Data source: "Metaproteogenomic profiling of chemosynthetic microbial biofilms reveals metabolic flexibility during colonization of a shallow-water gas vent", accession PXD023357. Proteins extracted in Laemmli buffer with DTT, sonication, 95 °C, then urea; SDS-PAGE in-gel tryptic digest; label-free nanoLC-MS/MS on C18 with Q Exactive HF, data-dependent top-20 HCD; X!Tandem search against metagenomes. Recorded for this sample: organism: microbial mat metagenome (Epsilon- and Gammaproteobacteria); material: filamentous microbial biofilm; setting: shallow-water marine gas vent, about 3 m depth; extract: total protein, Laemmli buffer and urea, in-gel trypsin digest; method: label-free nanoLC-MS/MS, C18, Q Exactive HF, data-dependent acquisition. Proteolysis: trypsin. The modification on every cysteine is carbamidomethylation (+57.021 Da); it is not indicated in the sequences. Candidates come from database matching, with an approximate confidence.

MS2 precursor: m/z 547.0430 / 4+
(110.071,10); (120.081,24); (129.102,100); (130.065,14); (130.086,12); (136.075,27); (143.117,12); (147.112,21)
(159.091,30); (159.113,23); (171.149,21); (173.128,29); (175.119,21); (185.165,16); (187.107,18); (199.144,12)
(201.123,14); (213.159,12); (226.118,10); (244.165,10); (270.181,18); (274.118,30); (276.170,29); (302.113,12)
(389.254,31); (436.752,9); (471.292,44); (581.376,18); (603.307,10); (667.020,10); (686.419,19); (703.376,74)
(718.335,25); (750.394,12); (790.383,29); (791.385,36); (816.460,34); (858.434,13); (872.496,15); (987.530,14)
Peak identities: y1 +K (147.112), y4 +PNI (471.292), y6 +SK (686.419), y7 +W (872.496), y7 2+ (436.752), y8 +D (987.530), y14 2+ (858.434), y17 3+ +IGI (667.020), b2 +VS (187.107), y1-H2O (129.102), y1-NH3 (130.086), a2 (159.113), imm. W (159.091)
Peptide candidates: {"VSIGIKNEDELDWSKPNIK": 0.90}
Mods: none | Calculated mass: 2184.1426 Da | Precursor error: +0.1 ppm | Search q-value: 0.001 | Stretches of unproven order: V1-S2, I3-I5, K6-L11, S14-K15, P16-I18